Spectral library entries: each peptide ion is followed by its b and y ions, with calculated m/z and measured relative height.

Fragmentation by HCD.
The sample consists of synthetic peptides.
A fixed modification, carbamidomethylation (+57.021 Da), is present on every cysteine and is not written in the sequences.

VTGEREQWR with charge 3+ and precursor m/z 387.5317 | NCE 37
618.30 : 60.06% = y4
531.26 : 100.00% = y8^2+
493.74 : 0.91% = b8^2+
489.26 : 46.58% = y3
480.74 : 76.22% = y7^2+
452.23 : 5.12% = y6^2+
387.70 : 31.93% = y5^2+
361.20 : 33.86% = y2
201.12 : 9.79% = b2
175.12 : 91.46% = y1

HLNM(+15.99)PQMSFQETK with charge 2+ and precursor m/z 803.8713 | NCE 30
1469.68 : 3.31% = y12
1356.59 : 40.92% = y11
1242.55 : 13.40% = y10
1102.48 : 3.84% = b9
1095.51 : 26.68% = y9
955.41 : 4.48% = b8
870.40 : 3.09% = y7
868.38 : 12.76% = b7
739.36 : 16.87% = y6
737.34 : 2.80% = b6
652.33 : 12.63% = y5
512.23 : 16.92% = b4
505.26 : 8.78% = y4
478.21 : 2.36% = b8^2+
434.69 : 2.22% = b7^2+
377.20 : 10.46% = y3
365.19 : 29.32% = b3
251.15 : 100.00% = b2
248.16 : 28.37% = y2
147.11 : 15.14% = y1

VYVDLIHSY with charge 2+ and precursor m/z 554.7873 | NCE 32
1009.50 : 21.92% = y8
846.44 : 76.81% = y7
747.37 : 47.31% = y6
703.40 : 0.60% = b6
632.34 : 16.46% = y5
590.32 : 1.07% = b5
519.26 : 13.37% = y4
505.25 : 1.16% = y8^2+
477.23 : 2.10% = b4
423.72 : 0.82% = y7^2+
406.17 : 100.00% = y3
362.21 : 2.05% = b3
316.67 : 0.53% = y5^2+
269.11 : 5.02% = y2
263.14 : 74.80% = b2
182.08 : 5.00% = y1

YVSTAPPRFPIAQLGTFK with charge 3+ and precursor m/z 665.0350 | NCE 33
915.52 : 7.65% = y17^2+
865.98 : 100.00% = y16^2+
822.47 : 14.71% = y15^2+
771.94 : 15.83% = y14^2+
764.43 : 4.10% = y7
736.42 : 60.69% = y13^2+
693.39 : 2.66% = y6
687.90 : 5.33% = y12^2+
565.33 : 8.44% = y5
452.25 : 11.61% = y4
395.23 : 3.49% = y3
350.17 : 3.17% = b3
294.18 : 15.97% = y2
263.14 : 23.36% = b2
147.11 : 11.97% = y1

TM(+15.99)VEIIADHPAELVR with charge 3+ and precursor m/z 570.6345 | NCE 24
1007.53 : 2.62% = y9
821.46 : 4.11% = y7
804.92 : 7.39% = y14^2+
768.39 : 2.11% = b14^2+
731.41 : 100.00% = y13^2+
684.40 : 17.08% = y6
681.87 : 44.09% = y12^2+
617.35 : 17.99% = y11^2+
590.29 : 3.32% = b5
587.35 : 2.44% = y5
562.28 : 6.09% = b10^2+
560.81 : 18.66% = y10^2+
513.75 : 6.78% = b9^2+
504.27 : 8.04% = y9^2+
477.20 : 5.68% = b4
468.75 : 1.82% = y8^2+
411.24 : 4.66% = y7^2+
348.16 : 8.07% = b3
342.71 : 4.44% = y6^2+
249.09 : 34.62% = b2
175.12 : 3.06% = y1

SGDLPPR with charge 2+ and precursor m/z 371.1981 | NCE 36
654.36 : 6.88% = y6
597.34 : 8.62% = y5
482.31 : 53.42% = y4
369.22 : 100.00% = y3
272.17 : 33.67% = y2
260.09 : 66.16% = b3
175.12 : 75.63% = y1
145.06 : 61.04% = b2

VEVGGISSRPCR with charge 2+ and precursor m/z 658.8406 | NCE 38
1142.56 : 3.63% = b11
1088.56 : 7.27% = y10
989.49 : 12.85% = y9
932.47 : 13.57% = y8
885.48 : 12.42% = b9
762.37 : 6.17% = y6
675.34 : 2.55% = y5
642.35 : 1.86% = b7
609.31 : 29.00% = y11^2+
588.30 : 1.94% = y4
555.31 : 1.63% = b6
544.79 : 100.00% = y10^2+
495.25 : 12.87% = y9^2+
466.74 : 5.56% = y8^2+
442.23 : 3.18% = b5
438.23 : 4.15% = y7^2+
432.20 : 34.23% = y3
381.69 : 4.04% = y6^2+
335.15 : 2.05% = y2
328.19 : 4.10% = b3
229.12 : 92.72% = b2
175.12 : 24.17% = y1

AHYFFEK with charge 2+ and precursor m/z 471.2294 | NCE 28
795.35 : 12.18% = b6
733.36 : 100.00% = y5
666.30 : 10.43% = b5
570.29 : 19.87% = y4
519.24 : 9.32% = b4
435.71 : 85.60% = y6^2+
423.22 : 16.75% = y3
372.17 : 22.55% = b3
276.16 : 11.76% = y2
209.10 : 92.14% = b2
147.11 : 37.26% = y1